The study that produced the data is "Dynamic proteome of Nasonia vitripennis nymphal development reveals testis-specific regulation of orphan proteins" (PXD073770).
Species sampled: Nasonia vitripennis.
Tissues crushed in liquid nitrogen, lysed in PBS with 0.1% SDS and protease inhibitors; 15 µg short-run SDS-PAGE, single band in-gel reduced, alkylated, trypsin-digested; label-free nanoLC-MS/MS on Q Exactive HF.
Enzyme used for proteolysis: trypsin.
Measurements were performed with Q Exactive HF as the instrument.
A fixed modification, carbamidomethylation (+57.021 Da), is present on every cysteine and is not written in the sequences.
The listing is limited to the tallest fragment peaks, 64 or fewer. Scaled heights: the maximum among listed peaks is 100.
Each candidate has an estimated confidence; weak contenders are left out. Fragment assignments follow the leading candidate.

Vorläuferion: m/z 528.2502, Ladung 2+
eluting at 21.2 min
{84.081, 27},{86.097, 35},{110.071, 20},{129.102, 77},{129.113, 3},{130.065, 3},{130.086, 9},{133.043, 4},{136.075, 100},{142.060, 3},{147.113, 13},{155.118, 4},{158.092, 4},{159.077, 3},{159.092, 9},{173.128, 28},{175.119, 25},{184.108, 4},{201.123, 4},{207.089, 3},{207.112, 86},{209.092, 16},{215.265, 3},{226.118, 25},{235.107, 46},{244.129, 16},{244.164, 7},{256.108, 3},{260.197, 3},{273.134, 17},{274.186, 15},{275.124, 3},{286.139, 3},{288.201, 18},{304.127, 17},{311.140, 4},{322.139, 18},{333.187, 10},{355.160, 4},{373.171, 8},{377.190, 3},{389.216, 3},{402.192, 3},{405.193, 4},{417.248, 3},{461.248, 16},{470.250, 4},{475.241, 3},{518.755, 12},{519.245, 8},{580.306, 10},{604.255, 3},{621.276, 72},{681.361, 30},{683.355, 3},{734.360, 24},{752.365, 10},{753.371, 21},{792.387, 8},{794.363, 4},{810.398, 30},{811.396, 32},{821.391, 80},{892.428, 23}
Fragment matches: 175.119 (y1 +R); 333.187 (y3 +SA); 461.248 (y4 +Q); 621.276 (y5 +C); 311.140 (y5++); 734.360 (y6 +I); 821.391 (y7 +S); 892.428 (y8 +A); 235.107 (b2 +YA); 322.139 (b3 +S); 158.092 (y1-NH3); 604.255 (y5-NH3); 402.192 (y7-H2O++); 304.127 (b3-H2O); 207.112 (a2); 519.245 (parent-H2O++); 159.077 (int AS); 173.128 (int SI-CO); 201.123 (int SI); 86.097 (imm(L/I)); 129.113 (imm(R)); 133.043 (imm(C(cam))); 136.075 (imm(Y))
Interpretation: YASICQSAR (very high, 99%)
Mods: only the fixed ones | Calculated monoisotopic mass: 1054.4866 Da | Precursor error: -0.7 ppm | Intensity explained: 55% | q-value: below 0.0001 | Protein match: Fructose-bisphosphate aldolase (100118253, A0A7M7Q3V4)